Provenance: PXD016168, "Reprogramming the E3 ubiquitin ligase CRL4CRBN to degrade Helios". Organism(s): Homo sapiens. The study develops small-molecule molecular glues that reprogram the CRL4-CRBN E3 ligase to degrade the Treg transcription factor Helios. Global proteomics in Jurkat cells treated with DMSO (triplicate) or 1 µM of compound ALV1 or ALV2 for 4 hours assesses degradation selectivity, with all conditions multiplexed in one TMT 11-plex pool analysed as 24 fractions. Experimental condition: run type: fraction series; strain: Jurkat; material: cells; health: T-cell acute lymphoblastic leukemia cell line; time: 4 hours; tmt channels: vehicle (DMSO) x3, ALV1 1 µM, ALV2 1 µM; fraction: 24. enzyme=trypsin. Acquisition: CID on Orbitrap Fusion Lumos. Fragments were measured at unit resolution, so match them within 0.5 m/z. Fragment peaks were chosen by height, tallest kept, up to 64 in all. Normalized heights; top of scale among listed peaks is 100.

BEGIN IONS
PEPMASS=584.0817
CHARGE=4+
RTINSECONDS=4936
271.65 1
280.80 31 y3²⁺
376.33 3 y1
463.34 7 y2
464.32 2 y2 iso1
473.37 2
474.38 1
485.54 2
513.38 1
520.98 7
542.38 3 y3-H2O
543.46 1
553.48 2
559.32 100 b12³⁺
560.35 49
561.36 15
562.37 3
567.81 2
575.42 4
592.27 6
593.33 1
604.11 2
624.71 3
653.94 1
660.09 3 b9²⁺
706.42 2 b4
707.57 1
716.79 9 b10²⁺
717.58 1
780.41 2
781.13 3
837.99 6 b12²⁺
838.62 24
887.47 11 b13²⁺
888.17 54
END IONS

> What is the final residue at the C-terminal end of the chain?
Lysine [K].

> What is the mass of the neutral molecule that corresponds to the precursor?
It is 2332.298 Da, since (m/z − 1.00728) × 4 gives that value.

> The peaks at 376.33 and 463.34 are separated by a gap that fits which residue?
The gap equals 87.01 and corresponds to serine (S), which has a residue mass of 87.03.

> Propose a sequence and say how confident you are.
[TMT6plex]-EYALPQHHLIQDVPSK[TMT6plex]
Est. probability: 0.99

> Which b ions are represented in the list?
b4, b9, b10, b12 and b13.

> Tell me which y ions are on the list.
y1, y2 and y3.

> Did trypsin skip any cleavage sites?
There are none.

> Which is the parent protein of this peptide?
Zinc finger BED domain-containing protein 4 (ZBED4, O75132), residues 876 to 891.